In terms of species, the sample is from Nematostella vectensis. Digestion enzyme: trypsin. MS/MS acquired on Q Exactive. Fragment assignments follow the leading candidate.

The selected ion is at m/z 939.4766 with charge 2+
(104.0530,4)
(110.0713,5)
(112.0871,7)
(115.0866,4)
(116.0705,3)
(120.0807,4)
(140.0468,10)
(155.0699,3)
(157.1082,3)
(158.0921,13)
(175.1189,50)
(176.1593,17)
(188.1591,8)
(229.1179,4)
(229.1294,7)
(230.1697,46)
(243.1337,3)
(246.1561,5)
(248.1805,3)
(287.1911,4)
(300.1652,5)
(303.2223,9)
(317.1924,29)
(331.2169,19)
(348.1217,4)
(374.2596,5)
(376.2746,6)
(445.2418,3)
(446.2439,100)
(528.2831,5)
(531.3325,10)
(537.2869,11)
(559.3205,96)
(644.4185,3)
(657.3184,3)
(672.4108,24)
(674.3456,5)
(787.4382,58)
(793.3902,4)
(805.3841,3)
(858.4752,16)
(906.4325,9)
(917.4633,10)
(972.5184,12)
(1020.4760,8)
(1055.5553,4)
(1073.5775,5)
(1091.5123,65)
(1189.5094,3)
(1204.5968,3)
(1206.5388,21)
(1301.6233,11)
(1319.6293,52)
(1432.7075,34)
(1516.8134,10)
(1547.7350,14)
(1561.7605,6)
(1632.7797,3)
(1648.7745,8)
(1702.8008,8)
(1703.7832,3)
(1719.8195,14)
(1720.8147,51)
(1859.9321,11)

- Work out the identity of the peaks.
  m/z 175.1189: y1 +R
m/z 246.1561: y2 +A
m/z 317.1924: y3 +A
m/z 674.3456: y6 +DLE
m/z 805.3841: y7 +M
m/z 906.4325: y8 +T
m/z 1020.4760: y9 +N
m/z 1091.5123: y10 +A
m/z 1206.5388: y11 +D
m/z 1547.7350: y14 +DIL
m/z 331.2169: b1 +(tmt)-T
m/z 446.2439: b2 +D
m/z 672.4108: b4 +IL
m/z 787.4382: b5 +D
m/z 858.4752: b6 +A
m/z 972.5184: b7 +N
m/z 1204.5968: b9 +TM
m/z 1319.6293: b10 +D
m/z 1432.7075: b11 +L
m/z 1561.7605: b12 +E
m/z 157.1082: y1-H2O
m/z 158.0921: y1-NH3
m/z 229.1294: y2-NH3
m/z 300.1652: y3-NH3
m/z 657.3184: y6-NH3
m/z 1189.5094: y11-NH3
m/z 1055.5553: b8-H2O
m/z 1301.6233: b10-H2O
m/z 303.2223: a1
m/z 531.3325: a3
m/z 644.4185: a4
m/z 229.1179: int(DI)
m/z 243.1337: int(LE)
m/z 348.1217: int(TMD)
m/z 104.0530: imm. M
m/z 112.0871: imm. R-NH3
m/z 230.1697: tag ion

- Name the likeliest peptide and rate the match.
  1. (tmt)-TDILDANTMDLEAAR [almost certain, 99%]